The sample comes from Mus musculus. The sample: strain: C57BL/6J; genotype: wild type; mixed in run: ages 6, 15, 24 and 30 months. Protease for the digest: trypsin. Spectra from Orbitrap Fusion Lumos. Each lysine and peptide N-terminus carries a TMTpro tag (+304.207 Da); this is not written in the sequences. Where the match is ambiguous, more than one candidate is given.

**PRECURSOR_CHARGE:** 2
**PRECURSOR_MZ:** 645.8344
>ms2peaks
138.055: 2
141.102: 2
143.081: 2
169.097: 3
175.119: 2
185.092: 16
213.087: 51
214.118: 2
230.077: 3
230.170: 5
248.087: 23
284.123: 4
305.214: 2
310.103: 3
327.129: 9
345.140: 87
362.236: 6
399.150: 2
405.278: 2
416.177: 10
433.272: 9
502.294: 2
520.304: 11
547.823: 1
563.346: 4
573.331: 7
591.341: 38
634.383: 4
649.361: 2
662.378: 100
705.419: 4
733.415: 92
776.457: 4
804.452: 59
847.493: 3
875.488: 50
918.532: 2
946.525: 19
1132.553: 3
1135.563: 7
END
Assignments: 248.087: y2; 345.140: y3; 416.177: y4; 362.236: b1; 433.272: b2; 520.304: b3; 591.341: b4; 662.378: b5; 733.415: b6; 804.452: b7; 875.488: b8; 946.525: b9; 230.077: y2-H2O; 327.129: y3-H2O; 399.150: y4-NH3; 502.294: b3-H2O; 573.331: b4-H2O; 405.278: a2; 563.346: a4; 634.383: a5; 705.419: a6; 776.457: a7; 847.493: a8; 918.532: a9; 141.102: int AP-CO; 143.081: int AA; 169.097: int AP; 185.092: int PD-CO; 213.087: int PD; 214.118: int AAA; 284.123: int APD; 305.214: cleaved tag
Best hit: GASAAAAAAPDN
Probability correct: 0.99
Cleavages seen: 10 of 11
Protein: Selenide, water dikinase 2 (Sephs2, P97364)
Measured neutral mass: 1289.654 Da